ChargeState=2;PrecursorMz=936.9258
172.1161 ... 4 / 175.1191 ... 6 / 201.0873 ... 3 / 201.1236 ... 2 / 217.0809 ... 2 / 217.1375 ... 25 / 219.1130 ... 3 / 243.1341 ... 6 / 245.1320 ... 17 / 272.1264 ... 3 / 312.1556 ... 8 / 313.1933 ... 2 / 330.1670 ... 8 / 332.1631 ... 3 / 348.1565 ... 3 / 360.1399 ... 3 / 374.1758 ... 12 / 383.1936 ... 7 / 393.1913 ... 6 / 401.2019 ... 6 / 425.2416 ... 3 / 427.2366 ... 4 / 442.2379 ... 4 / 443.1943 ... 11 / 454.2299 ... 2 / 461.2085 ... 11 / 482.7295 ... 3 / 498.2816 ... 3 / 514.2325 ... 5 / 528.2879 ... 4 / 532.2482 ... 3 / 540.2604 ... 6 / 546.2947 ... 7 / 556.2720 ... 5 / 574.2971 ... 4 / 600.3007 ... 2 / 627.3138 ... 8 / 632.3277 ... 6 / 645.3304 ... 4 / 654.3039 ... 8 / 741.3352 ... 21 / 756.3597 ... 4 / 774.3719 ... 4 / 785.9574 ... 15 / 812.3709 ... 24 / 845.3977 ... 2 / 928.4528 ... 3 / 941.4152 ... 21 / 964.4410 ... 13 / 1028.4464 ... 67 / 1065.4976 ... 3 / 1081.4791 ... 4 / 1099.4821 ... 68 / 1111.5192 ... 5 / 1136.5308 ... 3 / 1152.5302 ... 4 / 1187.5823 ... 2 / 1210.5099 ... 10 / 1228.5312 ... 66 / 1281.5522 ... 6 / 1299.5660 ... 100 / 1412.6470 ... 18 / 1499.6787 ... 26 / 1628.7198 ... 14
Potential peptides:
  MLESLAEASEASNFSMR, probability 99%
Modified residues: none | Elemental formula: C77H125N21O29S2 | Theoretical neutral mass: 1871.8393 Da | Precursor error: -1.2 ppm | Matched intensity: 82% | Source protein: Probable alpha,alpha-trehalose-phosphate synthase [UDP-forming] 7 (TPS7, Q9LMI0) | Species: Arabidopsis thaliana | Measured neutral mass: 1871.837 Da | Cleavage: one end was not made by the enzyme
Identified fragments: y1 (175.1191); y3 (393.1913); y4 (540.2604); y5 (654.3039); y6 (741.3352); y7 (812.3709); y8 (941.4152); y9 (1028.4464); y10 (1099.4821); y11 (1228.5312); y12 (1299.5660); y13 (1412.6470); y14 (1499.6787); y15 (1628.7198); b2 (245.1320); b3 (374.1758); b4 (461.2085); b6 (645.3304); b7 (774.3719); y10-H2O (1081.4791); y11-H2O (1210.5099); y12-H2O (1281.5522); b4-H2O (443.1943); b6-H2O (627.3138); b7-H2O (756.3597); a2 (217.1375); internal AE (201.0873); internal SL (201.1236); internal ES (217.0809); internal LE (243.1341); internal AEA (272.1264); internal LES-H2O (312.1556); internal LES (330.1670); internal ESLA (401.2019)

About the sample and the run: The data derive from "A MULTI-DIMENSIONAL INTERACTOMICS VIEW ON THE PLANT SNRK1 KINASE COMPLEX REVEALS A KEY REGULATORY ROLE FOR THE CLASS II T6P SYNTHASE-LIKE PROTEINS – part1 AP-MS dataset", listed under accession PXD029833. Taxonomy: Arabidopsis thaliana. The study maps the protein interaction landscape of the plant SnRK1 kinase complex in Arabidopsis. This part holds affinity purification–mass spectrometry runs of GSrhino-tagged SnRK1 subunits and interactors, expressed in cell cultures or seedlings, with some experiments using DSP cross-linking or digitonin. Enzyme used for proteolysis: trypsin.